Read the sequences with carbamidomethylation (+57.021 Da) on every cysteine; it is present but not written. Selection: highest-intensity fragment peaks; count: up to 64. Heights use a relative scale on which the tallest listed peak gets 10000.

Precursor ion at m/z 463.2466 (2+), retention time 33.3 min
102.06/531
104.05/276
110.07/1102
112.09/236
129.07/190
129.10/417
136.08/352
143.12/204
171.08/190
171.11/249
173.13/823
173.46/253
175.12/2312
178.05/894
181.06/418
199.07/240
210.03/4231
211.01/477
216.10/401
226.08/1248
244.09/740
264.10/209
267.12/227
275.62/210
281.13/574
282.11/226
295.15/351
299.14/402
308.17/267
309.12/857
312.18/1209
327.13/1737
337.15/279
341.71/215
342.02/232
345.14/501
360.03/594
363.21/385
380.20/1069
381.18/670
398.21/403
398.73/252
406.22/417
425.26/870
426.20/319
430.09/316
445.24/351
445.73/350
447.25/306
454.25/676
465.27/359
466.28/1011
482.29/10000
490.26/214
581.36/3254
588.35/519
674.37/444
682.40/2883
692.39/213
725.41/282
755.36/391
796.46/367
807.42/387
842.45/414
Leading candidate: ENTVGLHR, 0.99
Chemical formula: C38H64N14O13
Calculated monoisotopic mass: 924.4777 Da
Error: +1.0 ppm
Bond coverage: 7 of 7
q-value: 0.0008
Protein: Mitochondrial-processing peptidase subunit alpha (PMPCA, Q10713)
Organism: Homo sapiens
Measured neutral mass: 924.479 Da
What each peak is:
a1	102.06
immonium H	110.07
immonium R-NH3	112.09
internal-GL-CO	143.12
internal-GL	171.11
y1	175.12
a2	216.10
b2-H2O	226.08
b2	244.09
y2-NH3	295.15
internal-GLH	308.17
y2	312.18
b3-H2O	327.13
y6++	341.71
b3	345.14
y7++	398.73
y3	425.26
b4-H2O	426.20
precursor-H2O++	454.25
y4-NH3	465.27
y4	482.29
y5	581.36
y6	682.40

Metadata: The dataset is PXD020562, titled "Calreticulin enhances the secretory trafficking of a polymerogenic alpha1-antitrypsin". The biological material was derived from Homo sapiens. Sample details: strain: Huh7.5; material: hepatoma cells; treatment: transfected with eYFP-ATZ; extract: GFP-Trap pull-down of eYFP-ATZ. The sample was digested using trypsin. Note that fragmentation was by HCD.